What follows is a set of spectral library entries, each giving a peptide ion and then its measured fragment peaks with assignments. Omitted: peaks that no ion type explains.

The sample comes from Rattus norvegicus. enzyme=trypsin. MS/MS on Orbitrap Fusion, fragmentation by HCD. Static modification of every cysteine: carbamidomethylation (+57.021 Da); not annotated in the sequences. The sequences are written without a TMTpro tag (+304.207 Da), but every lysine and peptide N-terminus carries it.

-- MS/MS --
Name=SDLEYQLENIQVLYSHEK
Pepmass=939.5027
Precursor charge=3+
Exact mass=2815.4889
# peak_mz,I(rel),ion
136.076,42,imm Y
197.103,2,internal SH-CO
200.139,12,internal NI-CO
214.155,2,internal QL-CO
215.139,2,internal LE-CO
225.098,6,internal SH
225.123,3,internal LE-H2O
226.082,5,internal EN-H2O
228.134,10,internal NI
242.150,9,internal QL
243.134,12,internal LE
244.093,6,internal EN
267.109,4,internal HE
292.129,24,internal YQ
305.214,9,tag ion
339.166,6,internal LEN-H2O
341.218,5,internal IQV
354.140,4,internal SHE
356.193,6,internal NIQ
357.177,13,internal LEN
358.160,2,internal DLE
359.214,15,y3++
371.192,4,internal QLE
388.161,2,internal YSH
392.246,6,b1
402.730,8,y4++
403.161,2,internal EYQ-H2O
405.213,3,internal YQL
421.172,2,internal EYQ
451.320,41,y1
455.261,2,internal NIQV
470.261,3,internal LENI
484.262,5,y5++
485.235,3,internal QLEN
507.273,23,b2
517.203,2,internal YSHE
534.255,2,internal LEYQ
540.803,3,y6++
541.305,3,y6++ isotope
562.352,5,y2-H2O
580.362,40,y2
590.340,2,y7++
620.357,20,b3
645.857,2,y8-NH3++
717.421,25,y3
721.405,6,a4
749.400,100,b4
786.442,3,y4-H2O
804.453,31,y4
884.468,5,a5
912.463,35,b5
949.506,2,y5-H2O
967.516,22,y5
1012.525,5,a6
1022.510,3,b6-H2O
1040.521,45,b6
1080.599,17,y6
1153.606,12,b7
1179.667,7,y7
1282.649,9,b8
1290.705,5,y8-NH3
1307.728,4,y8
1396.690,9,b9
1509.775,3,b10
Assignment confidence: near certain, 99%

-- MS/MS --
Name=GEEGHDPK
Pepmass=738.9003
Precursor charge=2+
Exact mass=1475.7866
# peak_mz,I(rel),ion
305.214,9,tag ion
362.235,3,b1
420.241,29,y5-H2O++
439.157,2,internal EGHD
451.320,7,y1
463.283,2,a2
491.278,10,b2
548.372,100,y2
592.326,3,a3
620.321,8,b3
663.399,7,y3
677.342,7,b4
729.894,2,parent-H2O++
786.406,8,a5
800.458,3,y4
814.401,10,b5
857.481,3,y5
911.419,2,b6-H2O
929.428,62,b6
986.522,2,y6
Assignment confidence: near certain, 99%

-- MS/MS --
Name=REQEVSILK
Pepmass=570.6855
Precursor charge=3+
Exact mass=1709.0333
# peak_mz,I(rel),ion
295.683,8,b2++
305.214,31,tag ion
351.199,9,b3-NH3++
415.720,7,b4-NH3++
424.233,37,b4++
451.320,100,y1
473.768,12,b5++
508.279,15,b6-H2O++
517.284,56,b6++
564.404,66,y2
564.821,7,b7-H2O++
573.332,17,b2-NH3
573.827,20,b7++
574.328,26,b7++ isotope
590.359,11,b2
630.368,14,b8++
630.869,14,b8++ isotope
677.488,14,y3
701.390,16,b3-NH3
764.520,28,y4
830.433,21,b4-NH3
847.459,17,b4
929.501,7,b5-NH3
946.529,8,b5
1005.565,13,a6
1015.550,9,b6-H2O
1016.537,11,b6-NH3
1033.561,25,b6
1118.650,23,a7
1119.652,28,a7 isotope
1146.645,15,b7
1147.647,18,b7 isotope
1231.734,21,a8
1232.736,24,a8 isotope
1259.728,15,b8
1260.733,17,b8 isotope
Assignment confidence: near certain, 99%

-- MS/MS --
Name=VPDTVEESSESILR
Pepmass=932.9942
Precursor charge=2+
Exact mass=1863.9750
# peak_mz,I(rel),ion
158.092,2,y1-NH3
173.128,2,internal TV-CO
175.119,17,y1
199.071,1,internal DT-H2O
201.123,1,internal TV
213.087,2,internal PD
217.082,1,internal DT
259.092,2,internal EE
271.176,3,y2-NH3
288.203,2,y2
296.125,2,internal PDT-H2O
305.214,34,tag ion
314.135,6,internal PDT
330.166,1,internal TVE
376.288,60,a1
401.287,1,y3
404.283,100,b1
413.203,2,internal PDTV
488.319,16,y4
542.245,3,internal PDTVE
616.363,7,b3
671.288,2,internal PDTVEE
704.393,3,y6
717.411,3,b4
773.416,1,y7-H2O
791.426,12,y7
816.479,4,b5
920.468,9,y8
923.989,3,parent-H2O++
945.521,2,b6
1049.510,5,y9
1148.578,4,y10
1161.596,1,b8
1231.617,2,y11-H2O
1249.627,31,y11
1347.628,1,y12-NH3
1364.652,3,y12
1443.697,4,y13-H2O
1461.706,58,y13
Assignment confidence: near certain, 99%

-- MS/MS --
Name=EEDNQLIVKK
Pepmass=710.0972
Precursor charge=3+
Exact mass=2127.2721
# peak_mz,I(rel),ion
305.215,47,tag ion
406.262,8,a1
434.257,16,b1
451.320,100,y1
548.392,5,y4++
563.301,11,b2
678.327,17,b3
792.369,10,b4
883.623,11,y2
920.427,22,b5
982.690,19,y3
1033.512,20,b6
1095.769,6,y4
1146.594,17,b7
1245.668,6,b8
Assignment confidence: near certain, 99%